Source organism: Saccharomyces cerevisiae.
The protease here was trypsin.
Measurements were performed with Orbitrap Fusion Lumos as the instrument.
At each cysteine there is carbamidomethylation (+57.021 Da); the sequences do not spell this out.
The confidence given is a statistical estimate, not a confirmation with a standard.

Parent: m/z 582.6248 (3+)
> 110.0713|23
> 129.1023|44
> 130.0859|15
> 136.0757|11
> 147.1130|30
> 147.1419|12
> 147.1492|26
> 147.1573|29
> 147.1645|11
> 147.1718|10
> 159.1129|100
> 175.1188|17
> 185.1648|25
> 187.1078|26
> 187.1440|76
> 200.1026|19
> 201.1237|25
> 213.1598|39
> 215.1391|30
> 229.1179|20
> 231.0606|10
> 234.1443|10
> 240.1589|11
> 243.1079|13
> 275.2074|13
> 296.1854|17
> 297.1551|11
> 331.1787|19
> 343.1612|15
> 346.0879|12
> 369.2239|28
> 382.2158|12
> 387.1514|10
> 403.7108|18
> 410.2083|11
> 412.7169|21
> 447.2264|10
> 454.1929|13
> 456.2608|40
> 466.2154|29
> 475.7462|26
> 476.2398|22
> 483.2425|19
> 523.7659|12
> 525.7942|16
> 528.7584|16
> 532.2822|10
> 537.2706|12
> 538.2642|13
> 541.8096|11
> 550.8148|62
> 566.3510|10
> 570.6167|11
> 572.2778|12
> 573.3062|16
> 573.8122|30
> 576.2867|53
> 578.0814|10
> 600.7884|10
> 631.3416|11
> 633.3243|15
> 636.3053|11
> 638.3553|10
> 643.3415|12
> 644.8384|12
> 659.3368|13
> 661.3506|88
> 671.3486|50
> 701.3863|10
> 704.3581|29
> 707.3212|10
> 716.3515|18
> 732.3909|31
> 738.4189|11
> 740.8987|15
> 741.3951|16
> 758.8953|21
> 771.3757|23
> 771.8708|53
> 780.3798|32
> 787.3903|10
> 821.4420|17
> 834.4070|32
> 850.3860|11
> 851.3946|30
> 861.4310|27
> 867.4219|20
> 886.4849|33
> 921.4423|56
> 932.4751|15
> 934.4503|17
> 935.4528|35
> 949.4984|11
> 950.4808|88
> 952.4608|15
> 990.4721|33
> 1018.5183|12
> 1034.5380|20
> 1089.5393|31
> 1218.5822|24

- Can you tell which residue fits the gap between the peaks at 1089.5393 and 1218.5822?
  The gap amounts to 129.0429; the matching residue is glutamate (E) at residue mass 129.0426.

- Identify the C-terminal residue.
  K = lysine.

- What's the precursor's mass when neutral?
  M = (m/z − 1.00728) × 3 = 1744.853 Da.

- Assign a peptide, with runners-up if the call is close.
  SVQNVEVEEAPSSDKK
Assignment confidence: 99%

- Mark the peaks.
  129.1023 [y1-H2O], 130.0859 [y1-NH3], 147.1130 [y1], 159.1129 [a2], 187.1078 [b2], 275.2074 [y2], 297.1551 [b3-H2O], 331.1787 [y6²⁺], 343.1612 [internal NVE], 387.1514 [internal PSSD], 600.7884 [y11-H2O²⁺], 643.3415 [y6-H2O], 661.3506 [y6], 716.3515 [y13²⁺], 732.3909 [y7], 771.3757 [y14-H2O²⁺], 771.8708 [y14-NH3²⁺], 780.3798 [y14²⁺], 861.4310 [y8], 867.4219 [b8-H2O], 990.4721 [y9], 1089.5393 [y10], 1218.5822 [y11]

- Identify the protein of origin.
  Probable serine/threonine-protein kinase HSL1 (HSL1, P34244), residues 1381 to 1396.

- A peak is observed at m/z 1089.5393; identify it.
  Peak at m/z 1089.5393, assigned y10: the last 10 residues (VEEAPSSDKK), charge 1+.